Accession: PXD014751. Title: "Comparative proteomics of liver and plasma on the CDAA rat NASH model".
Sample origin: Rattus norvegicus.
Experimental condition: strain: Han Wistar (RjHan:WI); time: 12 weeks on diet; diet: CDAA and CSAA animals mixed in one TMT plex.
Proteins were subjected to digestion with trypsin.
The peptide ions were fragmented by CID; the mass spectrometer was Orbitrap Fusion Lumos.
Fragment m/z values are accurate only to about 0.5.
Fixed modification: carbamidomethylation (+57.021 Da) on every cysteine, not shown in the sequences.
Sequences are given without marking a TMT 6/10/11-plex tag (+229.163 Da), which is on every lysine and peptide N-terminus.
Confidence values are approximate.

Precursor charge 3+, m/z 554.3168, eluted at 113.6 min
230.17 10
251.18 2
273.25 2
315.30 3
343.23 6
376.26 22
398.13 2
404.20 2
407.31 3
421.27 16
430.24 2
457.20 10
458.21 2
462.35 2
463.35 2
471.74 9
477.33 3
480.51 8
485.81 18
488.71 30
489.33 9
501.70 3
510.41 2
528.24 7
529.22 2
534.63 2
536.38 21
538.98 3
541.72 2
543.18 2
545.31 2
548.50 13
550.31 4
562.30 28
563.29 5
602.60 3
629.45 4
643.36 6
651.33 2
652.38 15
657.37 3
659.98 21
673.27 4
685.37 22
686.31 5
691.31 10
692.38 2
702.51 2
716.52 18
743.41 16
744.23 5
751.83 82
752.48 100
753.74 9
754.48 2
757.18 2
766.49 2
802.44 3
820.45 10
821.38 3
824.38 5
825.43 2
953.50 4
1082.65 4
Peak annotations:
* 315.30 = a1
* 343.23 = b1
* 376.26 = y1
* 421.27 = b5^2+
* 457.20 = b2
* 458.21 = b2 isotope
* 485.81 = b6^2+
* 488.71 = y5^2+
* 528.24 = a3
* 545.31 = y2-NH3
* 548.50 = precursor-H2O^3+
* 550.31 = b7^2+
* 562.30 = y2
* 563.29 = y2 isotope
* 643.36 = b8^2+
* 659.98 = y8^2+
* 673.27 = y3-H2O
* 685.37 = b4
* 686.31 = b4 isotope
* 691.31 = y3
* 692.38 = y3 isotope
* 802.44 = y4-H2O
* 820.45 = y4
* 821.38 = y4 isotope
* 953.50 = b6-NH3
Candidate: INVEREEWK (0.99)
Elemental formula: C69[13C]8H123N17[15N]2O21
Theoretical neutral mass: 1659.9350 Da
Precursor mass error: -3.9 ppm
Intensity explained: 41%
Bond coverage: 7 of 8
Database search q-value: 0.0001
Measured neutral mass: 1659.929 Da